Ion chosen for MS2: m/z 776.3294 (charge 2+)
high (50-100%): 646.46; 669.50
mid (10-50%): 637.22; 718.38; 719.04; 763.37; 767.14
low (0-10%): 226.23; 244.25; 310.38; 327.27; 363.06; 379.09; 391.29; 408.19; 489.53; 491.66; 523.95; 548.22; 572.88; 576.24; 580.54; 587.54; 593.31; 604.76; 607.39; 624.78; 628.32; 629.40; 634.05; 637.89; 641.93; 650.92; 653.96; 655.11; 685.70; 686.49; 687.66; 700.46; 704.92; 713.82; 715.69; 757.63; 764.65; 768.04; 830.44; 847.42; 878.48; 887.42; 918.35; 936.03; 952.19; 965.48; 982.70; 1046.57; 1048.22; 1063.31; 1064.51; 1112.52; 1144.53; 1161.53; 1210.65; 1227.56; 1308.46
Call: T[Phospho]LLS[Phospho]VDRSEM[Oxidation]PK - firm
Elemental formula: C58H104N16O27P2S
Monoisotopic mass: 1550.6453 Da
Error: -0.7 ppm
Matched intensity: 23%
Cleavages seen: 6 of 11
Neutral mass: 1550.644 Da
Residues the ladder does not order: T1-L3, S4-V5, S8-E9, P11-K12
Fragment assignments: 226.23 (y2-18); 244.25 (y2); 310.38 (b3-98); 391.29 (y3); 408.19 (b3); 523.95 (y9-98(2+)); 576.24 (b5-98); 607.39 (y5); 637.22 (y11-98(2+)); 763.37 (y6); 767.14 (precursor-18(2+)); 847.42 (b7-98); 878.48 (y7); 1046.57 (y9-98); 1161.53 (b9); 1210.65 (b10-98); 1308.46 (b10)

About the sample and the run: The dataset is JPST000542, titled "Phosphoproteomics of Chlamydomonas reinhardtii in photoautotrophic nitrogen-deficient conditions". Proteins were digested with trypsin. Instrument: LTQ Orbitrap. Fragments were measured at unit resolution, so match them within 0.5 m/z.